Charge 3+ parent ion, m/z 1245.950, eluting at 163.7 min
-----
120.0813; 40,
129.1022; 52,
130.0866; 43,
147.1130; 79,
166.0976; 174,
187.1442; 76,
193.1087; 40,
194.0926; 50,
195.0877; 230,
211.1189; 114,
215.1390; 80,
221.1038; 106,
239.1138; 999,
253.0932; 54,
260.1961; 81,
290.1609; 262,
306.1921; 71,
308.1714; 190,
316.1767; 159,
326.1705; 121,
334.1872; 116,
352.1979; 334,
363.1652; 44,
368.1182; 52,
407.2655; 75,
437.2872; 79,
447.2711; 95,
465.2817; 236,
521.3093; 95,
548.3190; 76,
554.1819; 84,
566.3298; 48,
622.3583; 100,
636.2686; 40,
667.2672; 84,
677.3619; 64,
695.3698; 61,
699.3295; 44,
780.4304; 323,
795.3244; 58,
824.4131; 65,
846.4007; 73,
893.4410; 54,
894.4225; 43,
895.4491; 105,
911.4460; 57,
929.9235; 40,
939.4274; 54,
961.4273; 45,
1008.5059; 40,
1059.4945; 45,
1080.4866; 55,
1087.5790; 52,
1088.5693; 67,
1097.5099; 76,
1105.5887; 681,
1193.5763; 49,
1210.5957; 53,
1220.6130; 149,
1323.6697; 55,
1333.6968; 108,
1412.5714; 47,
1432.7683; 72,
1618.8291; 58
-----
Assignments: imm. F 120.0813 | y1-H2O 129.1022 | y1-NH3 130.0866 | y1 147.1130 | int(TI-CO) 187.1442 | a2 211.1189 | int(TI) 215.1390 | b2-H2O 221.1038 | b2 239.1138 | int(DH) 253.0932 | y2 260.1961 | int(IDP) 326.1705 | b3-H2O 334.1872 | b3 352.1979 | int(TNF) 363.1652 | int(DHD) 368.1182 | y3 407.2655 | a4 437.2872 | b4-H2O 447.2711 | b4 465.2817 | y4 521.3093 | b5-H2O 548.3190 | b5 566.3298 | y5 622.3583 | b6-H2O 677.3619 | b6 695.3698 | y7 780.4304 | b7 824.4131 | b8-H2O 893.4410 | y8 895.4491 | b8 911.4460 | b17-H2O^2 929.9235 | b19^2 1059.4945 | y10-H2O 1087.5790 | y10-NH3 1088.5693 | b10 1097.5099 | y10 1105.5887 | b11 1210.5957 | y11 1220.6130 | b12 1323.6697 | y12 1333.6968 | y13 1432.7683 | y14 1618.8291
ID: HTIITEESGELLGEDHDIQWVIDPLDGTTNFIK
How sure: 99%
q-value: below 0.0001
Protein match: Inositol-1-monophosphatase (suhB, B4EZV1)
Protein's organism: Proteus mirabilis
Neutral mass: 3734.828 Da
Residues whose order the peaks leave open: H1-T2, G9-E10, G13-Q19, P24-L25, G27-T28

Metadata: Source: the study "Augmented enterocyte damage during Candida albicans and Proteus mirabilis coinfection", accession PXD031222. Organisms in this study: Candida albicans and Proteus mirabilis HI4320. Experimental condition: strain: HI4320; medium: KBM cell culture medium; treatment: none (unconditioned medium); time: 5 h. The sample was digested using trypsin. MS instrument: Q Exactive HF.